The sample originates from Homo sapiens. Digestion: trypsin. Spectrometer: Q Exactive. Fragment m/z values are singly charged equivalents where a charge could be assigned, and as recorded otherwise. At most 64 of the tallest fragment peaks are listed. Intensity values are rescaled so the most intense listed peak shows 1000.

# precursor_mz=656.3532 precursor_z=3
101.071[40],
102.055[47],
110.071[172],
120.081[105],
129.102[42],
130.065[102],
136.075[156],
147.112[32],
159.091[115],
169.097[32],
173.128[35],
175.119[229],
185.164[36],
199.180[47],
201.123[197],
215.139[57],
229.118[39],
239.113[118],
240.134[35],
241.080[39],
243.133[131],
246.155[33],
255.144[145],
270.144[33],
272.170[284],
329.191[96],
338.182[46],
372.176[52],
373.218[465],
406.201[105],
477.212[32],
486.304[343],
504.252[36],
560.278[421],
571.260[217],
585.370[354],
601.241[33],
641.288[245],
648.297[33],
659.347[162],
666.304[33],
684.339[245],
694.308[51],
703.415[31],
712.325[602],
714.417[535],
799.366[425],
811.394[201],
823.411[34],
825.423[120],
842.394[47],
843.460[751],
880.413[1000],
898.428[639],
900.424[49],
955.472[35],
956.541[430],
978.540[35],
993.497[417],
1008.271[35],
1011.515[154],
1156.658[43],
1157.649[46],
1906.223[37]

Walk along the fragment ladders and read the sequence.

The uncharged mass of the precursor at m/z 656.3532 (3+) is 1966.038 Da.

The y series goes from the C-terminus, and its starting value is water plus a proton (19.018):
y1 175.119: +156.101 = R
y2 272.170: +97.051 = P
y3 373.218: +101.048 = T
y4 486.304: +113.086 = L/I
y5 585.370: +99.066 = V
y6 714.417: +129.047 = E
y7 843.460: +129.043 = E
y8 956.541: +113.081 = L/I
y10 1156.658: +200.117 = a gap that may be L/I + S, or T + V (this step gives no order)
From the last y ion up to MH+: 810.39 = a gap, not read here

b-ion ladder, read starting at the N-terminus, from a single proton (1.007):
b2 239.113: +238.106 = a gap that may be H + T (this step gives no order)
b3 338.182: +99.069 = V
b? 641.288: +303.106 = a gap, not read here
b? 712.325: +71.037 = A
b? 811.394: +99.069 = V
b? 898.428: +87.034 = S
b? 1011.515: +113.087 = L/I

Sequence with mass gaps: {238.106}V{303.106}AVSLLEEVLTPR. Mass does not tell L from I, so L stands for either.

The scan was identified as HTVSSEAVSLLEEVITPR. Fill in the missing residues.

HT weighs 238.107, for the gap of 238.106.
SSE weighs 303.107, for the gap of 303.106.
The peptide's calculated mass is 1966.037 Da.

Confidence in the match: 99%
Fragment matches: immonium E at 102.06 | immonium H at 110.07 | int TV-CO at 173.13 | y1+ at 175.12 | int TV at 201.12 | int IT at 215.14 | int EV at 229.12 | b2+ at 239.11 | int LE at 243.13 | y2-NH3+ at 255.14 | y2+ at 272.17 | b3+ at 338.18 | int LEE at 372.18 | y3+ at 373.22 | b8++ at 406.20 | y4+ at 486.30 | y5+ at 585.37 | b6+ at 641.29 | b7-H2O+ at 694.31 | b7+ at 712.33 | y6+ at 714.42 | b8+ at 811.39 | y7+ at 843.46 | b9-H2O+ at 880.41 | b9+ at 898.43 | y8+ at 956.54 | b10-H2O+ at 993.50 | b10+ at 1011.52 | y10+ at 1156.66